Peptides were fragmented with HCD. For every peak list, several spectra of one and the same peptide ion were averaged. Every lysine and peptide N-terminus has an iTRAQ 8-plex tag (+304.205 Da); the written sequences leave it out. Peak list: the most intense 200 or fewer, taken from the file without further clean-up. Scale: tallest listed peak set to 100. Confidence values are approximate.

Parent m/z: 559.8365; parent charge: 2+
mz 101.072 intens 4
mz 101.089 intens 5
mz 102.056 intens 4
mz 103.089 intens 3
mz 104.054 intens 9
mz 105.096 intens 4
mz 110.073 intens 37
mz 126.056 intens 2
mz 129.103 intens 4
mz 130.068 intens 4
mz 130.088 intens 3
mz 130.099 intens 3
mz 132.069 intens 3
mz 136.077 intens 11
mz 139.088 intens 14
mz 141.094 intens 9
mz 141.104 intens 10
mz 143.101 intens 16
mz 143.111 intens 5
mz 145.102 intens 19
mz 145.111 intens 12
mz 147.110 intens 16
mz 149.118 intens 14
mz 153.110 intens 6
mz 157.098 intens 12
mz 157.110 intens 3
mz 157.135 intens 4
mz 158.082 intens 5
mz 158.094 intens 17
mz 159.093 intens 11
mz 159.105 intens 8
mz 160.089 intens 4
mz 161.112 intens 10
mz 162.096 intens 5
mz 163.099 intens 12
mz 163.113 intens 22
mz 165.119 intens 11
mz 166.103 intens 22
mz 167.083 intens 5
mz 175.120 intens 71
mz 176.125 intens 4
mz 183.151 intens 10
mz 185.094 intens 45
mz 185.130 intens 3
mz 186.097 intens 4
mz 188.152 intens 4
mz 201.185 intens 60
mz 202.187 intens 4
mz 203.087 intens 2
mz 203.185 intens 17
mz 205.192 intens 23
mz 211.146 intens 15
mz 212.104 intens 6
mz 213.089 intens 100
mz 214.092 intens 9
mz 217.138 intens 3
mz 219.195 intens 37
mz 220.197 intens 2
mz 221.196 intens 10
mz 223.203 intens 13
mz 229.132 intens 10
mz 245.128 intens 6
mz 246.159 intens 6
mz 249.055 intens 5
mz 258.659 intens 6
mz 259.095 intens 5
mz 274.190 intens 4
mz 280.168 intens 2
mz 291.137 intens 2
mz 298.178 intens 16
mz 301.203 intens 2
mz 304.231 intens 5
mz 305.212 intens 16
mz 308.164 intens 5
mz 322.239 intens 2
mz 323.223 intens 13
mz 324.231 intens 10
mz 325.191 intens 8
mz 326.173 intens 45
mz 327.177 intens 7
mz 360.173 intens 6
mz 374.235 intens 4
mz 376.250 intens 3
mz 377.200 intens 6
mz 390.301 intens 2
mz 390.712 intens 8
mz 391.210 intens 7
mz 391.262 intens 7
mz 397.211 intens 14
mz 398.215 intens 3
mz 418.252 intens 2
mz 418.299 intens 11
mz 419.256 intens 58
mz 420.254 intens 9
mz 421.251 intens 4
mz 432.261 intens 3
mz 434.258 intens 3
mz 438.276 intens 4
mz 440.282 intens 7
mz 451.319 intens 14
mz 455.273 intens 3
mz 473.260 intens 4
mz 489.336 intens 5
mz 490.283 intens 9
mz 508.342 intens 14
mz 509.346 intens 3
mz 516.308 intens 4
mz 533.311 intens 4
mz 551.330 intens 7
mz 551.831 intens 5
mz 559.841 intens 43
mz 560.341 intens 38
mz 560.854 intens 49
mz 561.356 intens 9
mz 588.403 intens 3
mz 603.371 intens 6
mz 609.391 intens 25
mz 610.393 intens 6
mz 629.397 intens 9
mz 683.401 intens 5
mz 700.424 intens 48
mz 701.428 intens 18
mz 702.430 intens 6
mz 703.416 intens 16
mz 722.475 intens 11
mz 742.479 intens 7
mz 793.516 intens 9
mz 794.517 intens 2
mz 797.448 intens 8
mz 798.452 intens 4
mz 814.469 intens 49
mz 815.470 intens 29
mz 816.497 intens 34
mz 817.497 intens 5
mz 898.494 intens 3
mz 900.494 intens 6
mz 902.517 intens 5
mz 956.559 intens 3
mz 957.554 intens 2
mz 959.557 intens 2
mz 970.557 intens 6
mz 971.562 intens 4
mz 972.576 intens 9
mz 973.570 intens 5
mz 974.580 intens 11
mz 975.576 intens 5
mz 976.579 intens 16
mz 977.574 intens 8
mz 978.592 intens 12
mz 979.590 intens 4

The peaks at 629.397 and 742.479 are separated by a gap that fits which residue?
A difference of 113.082 is observed; it matches leucine or isoleucine (L/I), residue mass 113.084.

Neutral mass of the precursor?
A neutral mass of 1117.658 Da follows from (m/z − 1.00728) × 2.

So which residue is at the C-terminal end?
The residue is arginine (R).

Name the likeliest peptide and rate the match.
NPLLMAR
Posterior probability: 99%
Alternatives: none close

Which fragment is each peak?
104.05 = imm M; 157.11 = y1-H2O; 158.09 = y1-NH3; 175.12 = y1; 176.13 = y1 iso1; 229.13 = y2-NH3; 246.16 = y2; 305.21 = tag ion; 324.23 = internal PLL; 360.17 = y3-NH3; 377.20 = y3; 391.26 = a1; 419.26 = b1; 420.25 = b1 iso1; 421.25 = b1 iso2; 455.27 = internal PLLM; 473.26 = y4-NH3; 490.28 = y4; 516.31 = b2; 551.33 = p-NH3 2+; 551.83 = p-NH3 2+ iso1; 559.84 = p 2+; 560.34 = p 2+ iso1; 603.37 = y5; 629.40 = b3; 683.40 = y6-NH3; 700.42 = y6; 701.43 = y6 iso1; 702.43 = y6 iso2; 742.48 = b4

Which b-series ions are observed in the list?
b1, b2, b3 and b4.